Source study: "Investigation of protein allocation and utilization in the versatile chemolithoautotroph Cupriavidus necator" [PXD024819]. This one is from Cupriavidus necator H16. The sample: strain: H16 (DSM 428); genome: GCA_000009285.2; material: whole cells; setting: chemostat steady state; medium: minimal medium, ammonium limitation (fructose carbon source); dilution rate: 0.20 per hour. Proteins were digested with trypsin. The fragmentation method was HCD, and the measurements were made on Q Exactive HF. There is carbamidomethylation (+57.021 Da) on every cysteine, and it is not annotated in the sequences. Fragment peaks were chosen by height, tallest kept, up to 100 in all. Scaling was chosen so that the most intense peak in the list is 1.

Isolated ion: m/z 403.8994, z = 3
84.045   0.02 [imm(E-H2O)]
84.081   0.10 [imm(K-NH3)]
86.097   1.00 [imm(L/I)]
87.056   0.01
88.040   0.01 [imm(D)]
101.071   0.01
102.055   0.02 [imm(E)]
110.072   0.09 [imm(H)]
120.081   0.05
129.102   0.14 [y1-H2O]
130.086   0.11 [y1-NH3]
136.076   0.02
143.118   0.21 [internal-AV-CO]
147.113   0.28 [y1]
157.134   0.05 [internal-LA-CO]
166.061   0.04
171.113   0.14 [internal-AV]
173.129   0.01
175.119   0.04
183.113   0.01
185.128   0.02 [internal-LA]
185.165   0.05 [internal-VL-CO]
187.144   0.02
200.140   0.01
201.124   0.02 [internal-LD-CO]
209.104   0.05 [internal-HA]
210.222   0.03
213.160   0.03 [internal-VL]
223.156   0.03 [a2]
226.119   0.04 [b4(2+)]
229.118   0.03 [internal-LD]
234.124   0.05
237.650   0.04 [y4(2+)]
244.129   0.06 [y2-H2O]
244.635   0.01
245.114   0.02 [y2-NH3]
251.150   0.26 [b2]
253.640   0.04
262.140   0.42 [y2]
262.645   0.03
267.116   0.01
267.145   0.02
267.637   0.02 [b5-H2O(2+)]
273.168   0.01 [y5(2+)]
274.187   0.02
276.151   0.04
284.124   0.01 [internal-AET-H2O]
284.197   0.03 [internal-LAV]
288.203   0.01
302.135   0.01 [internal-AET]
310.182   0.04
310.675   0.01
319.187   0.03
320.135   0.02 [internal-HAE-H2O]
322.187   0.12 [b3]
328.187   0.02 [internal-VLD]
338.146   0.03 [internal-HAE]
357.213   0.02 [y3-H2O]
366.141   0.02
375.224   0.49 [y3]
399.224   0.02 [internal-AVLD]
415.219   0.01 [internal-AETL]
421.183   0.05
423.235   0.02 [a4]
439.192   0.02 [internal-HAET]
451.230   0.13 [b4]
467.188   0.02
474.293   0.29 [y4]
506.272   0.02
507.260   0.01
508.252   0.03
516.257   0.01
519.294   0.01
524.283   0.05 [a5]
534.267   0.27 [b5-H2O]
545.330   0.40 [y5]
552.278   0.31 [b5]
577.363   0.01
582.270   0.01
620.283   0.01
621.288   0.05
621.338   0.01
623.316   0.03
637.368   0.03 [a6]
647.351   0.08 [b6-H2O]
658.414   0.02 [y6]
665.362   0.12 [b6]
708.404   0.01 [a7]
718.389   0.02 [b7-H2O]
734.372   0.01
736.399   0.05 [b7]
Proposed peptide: LHAETLAVLDK [very high, 99%]
Calculated mass: 1208.6765 Da
Error: -0.1 ppm
Intensity explained: 87%
Backbone bonds with an ion: 9 of 10
From protein: Adenosine 5'-phosphosulfate reductase (cysH, Q0K7E8)
Position in protein: 96-106
Neutral mass: 1208.676 Da
Order taken from the database: L1-H2